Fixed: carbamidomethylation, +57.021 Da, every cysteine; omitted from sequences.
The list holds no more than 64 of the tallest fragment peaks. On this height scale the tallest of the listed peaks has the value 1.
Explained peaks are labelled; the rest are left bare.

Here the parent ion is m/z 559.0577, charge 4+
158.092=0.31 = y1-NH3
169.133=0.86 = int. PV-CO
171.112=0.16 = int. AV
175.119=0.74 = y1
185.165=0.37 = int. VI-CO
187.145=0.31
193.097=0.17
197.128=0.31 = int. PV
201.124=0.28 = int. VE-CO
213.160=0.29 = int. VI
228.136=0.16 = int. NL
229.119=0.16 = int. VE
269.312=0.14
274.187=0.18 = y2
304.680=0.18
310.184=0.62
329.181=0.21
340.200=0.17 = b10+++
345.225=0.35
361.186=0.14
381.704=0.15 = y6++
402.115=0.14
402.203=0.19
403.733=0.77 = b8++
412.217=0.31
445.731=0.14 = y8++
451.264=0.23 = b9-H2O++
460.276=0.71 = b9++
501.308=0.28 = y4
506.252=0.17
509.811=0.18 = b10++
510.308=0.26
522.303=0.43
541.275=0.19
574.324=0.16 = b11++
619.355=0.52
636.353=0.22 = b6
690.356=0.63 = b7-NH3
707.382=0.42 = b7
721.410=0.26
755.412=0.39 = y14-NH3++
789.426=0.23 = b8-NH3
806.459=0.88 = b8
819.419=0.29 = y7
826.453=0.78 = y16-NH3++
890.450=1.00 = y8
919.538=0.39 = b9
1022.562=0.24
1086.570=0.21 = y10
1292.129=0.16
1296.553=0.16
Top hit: HKGEIAAVIVEPVAGNM[+15.9949]NLVR
Chance of being right: 0.99
Lower-ranked matches: none found
PTMs: oxidation on M17; Calculated mass: 2232.2049 Da; Precursor error: -1.4 ppm; Intensity explained: 70%; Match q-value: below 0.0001; Protein: Glutamate-1-semialdehyde 2,1-aminomutase (hemL, Q1LQM3); Measured neutral mass: 2232.202 Da; Order taken from the database: H1-A6, P12-V13, N16-M17, N18-L19

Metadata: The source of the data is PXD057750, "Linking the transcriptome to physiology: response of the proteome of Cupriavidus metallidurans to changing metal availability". The sample comes from Cupriavidus metallidurans CH34. Sample details: medium: Tris-buffered mineral salt medium with sodium gluconate. Protease for the digest: trypsin. Setup: Orbitrap Exploris 480, HCD.